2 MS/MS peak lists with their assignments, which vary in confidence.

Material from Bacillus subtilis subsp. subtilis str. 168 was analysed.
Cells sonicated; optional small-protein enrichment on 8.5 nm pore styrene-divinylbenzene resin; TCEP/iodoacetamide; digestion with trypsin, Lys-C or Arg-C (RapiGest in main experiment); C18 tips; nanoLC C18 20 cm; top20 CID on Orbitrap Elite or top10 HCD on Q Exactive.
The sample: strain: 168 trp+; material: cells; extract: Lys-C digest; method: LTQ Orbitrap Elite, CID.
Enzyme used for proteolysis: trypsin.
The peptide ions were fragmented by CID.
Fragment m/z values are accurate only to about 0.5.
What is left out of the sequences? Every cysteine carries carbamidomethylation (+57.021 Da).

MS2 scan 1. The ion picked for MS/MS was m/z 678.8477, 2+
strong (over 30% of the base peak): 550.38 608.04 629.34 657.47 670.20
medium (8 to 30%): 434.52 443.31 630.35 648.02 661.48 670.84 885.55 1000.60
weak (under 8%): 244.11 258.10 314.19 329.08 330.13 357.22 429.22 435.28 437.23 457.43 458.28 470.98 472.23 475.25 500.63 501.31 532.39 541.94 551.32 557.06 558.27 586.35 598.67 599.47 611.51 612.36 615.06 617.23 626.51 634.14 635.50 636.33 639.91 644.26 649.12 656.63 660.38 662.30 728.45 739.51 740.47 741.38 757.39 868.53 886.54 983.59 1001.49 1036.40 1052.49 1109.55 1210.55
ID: [Carbamyl]-VDVDQQPARGTK
Probability correct: 85%
Marked peaks:
y5: 532.39
y6: 629.34
y7: 757.39
y8: 885.55
y9: 1000.60
y10++: 550.38
y11++: 608.04
b2: 258.10
b3: 357.22
b4: 472.23
b9: 1052.49
b10: 1109.55
b11: 1210.55
y6-NH3: 612.36
y7-NH3: 740.47
y8-H2O++: 434.52
a3: 329.08
y8++ or y4-H2O: 443.31
parent-H2O++: 670.20
y6 M+1: 630.35
y8 M+1: 886.54
y9 M+1: 1001.49

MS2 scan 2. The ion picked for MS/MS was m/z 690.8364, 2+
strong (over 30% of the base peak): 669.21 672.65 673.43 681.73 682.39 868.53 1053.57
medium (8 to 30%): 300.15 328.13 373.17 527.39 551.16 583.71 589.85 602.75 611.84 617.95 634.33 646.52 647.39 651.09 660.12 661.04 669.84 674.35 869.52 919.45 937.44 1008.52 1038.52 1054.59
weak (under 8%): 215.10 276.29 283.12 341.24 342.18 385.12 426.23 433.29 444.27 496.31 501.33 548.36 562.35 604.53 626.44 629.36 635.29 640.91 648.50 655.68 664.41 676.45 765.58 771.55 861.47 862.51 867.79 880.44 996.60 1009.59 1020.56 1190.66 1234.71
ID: [Carbamyl]-GNIGQPHGGFPEK
Probability correct: 70%
Marked peaks:
y2: 276.29
y3: 373.17
y6: 634.33
y7: 771.55
y8: 868.53
y9: 996.60
y10: 1053.57
y10++: 527.39
y11++: 583.71
y12++: 640.91
b2: 215.10
b3: 328.13
b4: 385.12
b9: 861.47
b10: 1008.52
b12: 1234.71
b12++: 617.95
b5-NH3: 496.31
a3: 300.15
parent-H2O++: 681.73
y6 M+1: 635.29
y8 M+1: 869.52
b10 M+1: 1009.59
y10 M+1: 1054.59